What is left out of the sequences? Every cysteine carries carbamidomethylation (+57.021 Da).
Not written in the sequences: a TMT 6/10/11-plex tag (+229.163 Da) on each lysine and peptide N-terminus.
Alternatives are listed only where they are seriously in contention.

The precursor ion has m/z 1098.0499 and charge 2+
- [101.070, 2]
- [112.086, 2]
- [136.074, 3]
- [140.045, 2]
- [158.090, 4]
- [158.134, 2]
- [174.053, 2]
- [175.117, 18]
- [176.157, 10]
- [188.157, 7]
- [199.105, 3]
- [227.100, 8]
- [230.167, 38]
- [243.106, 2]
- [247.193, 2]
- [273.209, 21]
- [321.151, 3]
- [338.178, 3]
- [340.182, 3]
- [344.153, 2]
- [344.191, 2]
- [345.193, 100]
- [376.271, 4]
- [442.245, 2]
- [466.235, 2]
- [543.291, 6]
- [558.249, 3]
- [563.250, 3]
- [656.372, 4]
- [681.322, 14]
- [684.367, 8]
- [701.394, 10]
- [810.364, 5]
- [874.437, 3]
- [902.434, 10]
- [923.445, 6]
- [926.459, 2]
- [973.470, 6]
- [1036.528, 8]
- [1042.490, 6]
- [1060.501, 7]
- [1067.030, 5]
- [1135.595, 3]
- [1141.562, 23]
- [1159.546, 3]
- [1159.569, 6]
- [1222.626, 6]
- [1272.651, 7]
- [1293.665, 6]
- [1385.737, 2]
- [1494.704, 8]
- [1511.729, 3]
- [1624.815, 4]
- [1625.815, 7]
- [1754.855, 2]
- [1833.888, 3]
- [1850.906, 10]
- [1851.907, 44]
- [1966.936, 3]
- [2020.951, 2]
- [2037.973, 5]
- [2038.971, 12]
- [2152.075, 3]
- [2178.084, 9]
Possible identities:
1. DPELW(diox)ASVLLETNQYR (confidence 0.90)
Modifications: dioxidation on W5
Calculated monoisotopic mass: 2194.1109 Da
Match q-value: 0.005
Organism: Nematostella vectensis
Neutral mass: 2194.085 Da
Order not shown by the fragments: T12-N13
Matched peaks: 101.070 is imm. Q | 112.086 is imm. R-NH3 | 136.074 is imm. Y | 158.090 is y1-NH3 | 175.117 is y1 | 199.105 is int PE-CO | 227.100 is int PE | 230.167 is intact tag | 243.106 is int NQ | 321.151 is y2-NH3 | 338.178 is y2 | 340.182 is int PEL | 344.153 is int TNQ | 345.193 is b1 | 442.245 is b2 | 466.235 is y3 | 543.291 is a3 | 558.249 is int PELW(diox) | 563.250 is y4-NH3 | 656.372 is a4 | 681.322 is y5 | 684.367 is b4 | 810.364 is y6 | 874.437 is a5 | 902.434 is b5 | 923.445 is y7 | 973.470 is b6 | 1036.528 is y8 | 1042.490 is b7-H2O | 1060.501 is b7 | 1135.595 is y9 | 1141.562 is b8-H2O | 1159.569 is b8 | 1222.626 is y10 | 1272.651 is b9 | 1293.665 is y11 | 1385.737 is b10 | 1494.704 is y12-NH3 | 1511.729 is y12 | 1624.815 is y13 | 1833.888 is y15-NH3 | 1850.906 is y15

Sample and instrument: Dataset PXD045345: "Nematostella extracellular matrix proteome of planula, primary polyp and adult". This one is from Nematostella vectensis. Proteolytic enzyme: trypsin. Spectrometer: Q Exactive.